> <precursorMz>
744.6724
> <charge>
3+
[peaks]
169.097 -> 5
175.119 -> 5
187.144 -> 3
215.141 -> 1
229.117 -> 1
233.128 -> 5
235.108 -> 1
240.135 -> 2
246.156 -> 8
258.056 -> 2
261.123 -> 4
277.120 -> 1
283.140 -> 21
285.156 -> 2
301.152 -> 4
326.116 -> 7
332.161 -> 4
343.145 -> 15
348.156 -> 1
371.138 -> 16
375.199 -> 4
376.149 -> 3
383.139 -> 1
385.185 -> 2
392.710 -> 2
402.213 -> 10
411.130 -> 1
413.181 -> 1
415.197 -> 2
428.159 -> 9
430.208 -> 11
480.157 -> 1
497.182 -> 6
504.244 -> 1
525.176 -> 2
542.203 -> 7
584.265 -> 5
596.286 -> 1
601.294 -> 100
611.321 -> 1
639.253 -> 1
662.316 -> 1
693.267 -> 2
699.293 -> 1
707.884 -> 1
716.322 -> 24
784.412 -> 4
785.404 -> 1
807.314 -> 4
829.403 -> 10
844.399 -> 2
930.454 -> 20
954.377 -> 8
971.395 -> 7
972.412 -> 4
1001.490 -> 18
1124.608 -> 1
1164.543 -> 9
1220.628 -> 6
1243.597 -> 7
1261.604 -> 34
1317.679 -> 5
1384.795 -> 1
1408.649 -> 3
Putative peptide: C[Carbamidomethyl]N[Ammonia-loss]LGNPANFPYATIDPEEAR
Match probability: 70%
Peak identities:
y5 601.294
y11 1261.604
y6 716.322
internal NPA 283.140
y8 930.454
y9 1001.490
b3 371.138
a3 343.145
internal PANF 430.208
y7 829.403
b4 428.159
y10 1164.543
y2 246.156
b9-NH3 954.377
b5 542.203
y11-H2O 1243.597
b9 971.395
internal PA 169.097
internal PY-CO 233.128
y5-NH3 584.265
y1 175.119
y5^2 301.152
internal PY 261.123
internal PYA 332.161
y3 375.199
b8-NH3 807.314
internal TI-CO 187.144
b7-NH3 693.267
internal LGN 285.156
b5-NH3 525.176
b2 258.056
y4 504.244
internal TI 215.141
b4-NH3 411.130
b6 639.253
internal YA 235.108
internal ID 229.117
y6-NH3 699.293

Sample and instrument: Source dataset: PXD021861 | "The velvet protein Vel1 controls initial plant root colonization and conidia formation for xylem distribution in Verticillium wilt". Species sampled: Verticillium dahliae JR2. Experimental condition: strain: JR2; material: mycelium; medium: potato dextrose medium; time: 72 h growth; extract: GFP-Trap affinity pull-down. Proteins were digested with trypsin. For these measurements the instrument was Q Exactive HF. Fragments with a clear isotope pattern were recalculated as singly charged ions.